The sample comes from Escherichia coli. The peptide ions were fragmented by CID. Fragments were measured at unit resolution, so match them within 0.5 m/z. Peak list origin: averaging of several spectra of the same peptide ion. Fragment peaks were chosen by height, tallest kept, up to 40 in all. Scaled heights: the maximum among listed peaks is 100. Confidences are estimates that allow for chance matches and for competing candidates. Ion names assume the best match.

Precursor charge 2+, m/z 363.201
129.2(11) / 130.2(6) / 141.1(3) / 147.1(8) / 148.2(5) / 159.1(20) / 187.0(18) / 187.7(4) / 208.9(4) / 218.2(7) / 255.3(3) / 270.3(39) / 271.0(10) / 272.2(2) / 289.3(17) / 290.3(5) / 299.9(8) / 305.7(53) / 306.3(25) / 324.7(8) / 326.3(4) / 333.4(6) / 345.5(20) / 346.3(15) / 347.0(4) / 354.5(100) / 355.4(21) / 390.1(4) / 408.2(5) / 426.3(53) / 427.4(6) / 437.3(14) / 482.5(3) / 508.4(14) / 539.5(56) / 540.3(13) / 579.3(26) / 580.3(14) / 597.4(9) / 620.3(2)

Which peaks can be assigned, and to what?
147.1 [y1] | 218.2 [y2] | 289.3 [y3] | 426.3 [y4] | 539.5 [y5] | 270.3 [y5^2+] | 305.7 [y6^2+] | 187.0 [b2] | 437.3 [b4] | 508.4 [b5] | 579.3 [b6] | 129.2 [y1-H2O] | 159.1 [a2] | 354.5 [parent-H2O^2+] | 427.4 [y4 iso1]

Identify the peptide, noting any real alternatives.
#1 DAIHAAK 99%

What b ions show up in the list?
b2, b4, b5 and b6.